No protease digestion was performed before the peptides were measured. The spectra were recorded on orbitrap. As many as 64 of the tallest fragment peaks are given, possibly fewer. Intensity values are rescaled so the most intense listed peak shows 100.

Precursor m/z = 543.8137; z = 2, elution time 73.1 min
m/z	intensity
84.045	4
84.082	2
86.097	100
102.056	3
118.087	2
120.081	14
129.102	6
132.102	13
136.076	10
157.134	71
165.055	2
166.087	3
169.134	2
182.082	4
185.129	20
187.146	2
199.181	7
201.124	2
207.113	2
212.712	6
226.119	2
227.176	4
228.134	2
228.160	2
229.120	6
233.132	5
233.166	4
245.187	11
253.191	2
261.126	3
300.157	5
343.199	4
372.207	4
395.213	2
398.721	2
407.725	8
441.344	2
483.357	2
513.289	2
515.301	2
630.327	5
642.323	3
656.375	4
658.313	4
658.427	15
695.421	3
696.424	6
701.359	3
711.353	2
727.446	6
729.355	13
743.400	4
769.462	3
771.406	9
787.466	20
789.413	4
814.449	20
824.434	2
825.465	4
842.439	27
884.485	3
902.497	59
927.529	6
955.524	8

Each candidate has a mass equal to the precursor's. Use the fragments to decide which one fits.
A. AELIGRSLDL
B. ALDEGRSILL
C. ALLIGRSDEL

Option B. Looking at matched b and y ions, we get 2 for A, 11 for B and 6 for C.

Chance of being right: 0.99
Fragment assignments: 132.102 [y1 +L] | 245.187 [y2 +L] | 658.427 [y6] | 787.466 [y7 +E] | 902.497 [y8 +D] | 185.129 [b2 +AL] | 300.157 [b3 +D] | 642.323 [b6 +EGR] | 729.355 [b7 +S] | 842.439 [b8 +I] | 955.524 [b9 +L] | 227.176 [y2-H2O] | 769.462 [y7-H2O] | 884.485 [y8-H2O] | 824.434 [b8-H2O] | 157.134 [a2] | 701.359 [a7] | 814.449 [a8] | 927.529 [a9] | 201.124 [int. SI] | 229.120 [int. LD] | 84.045 [imm E-H2O] | 86.097 [imm L/I] | 102.056 [imm E]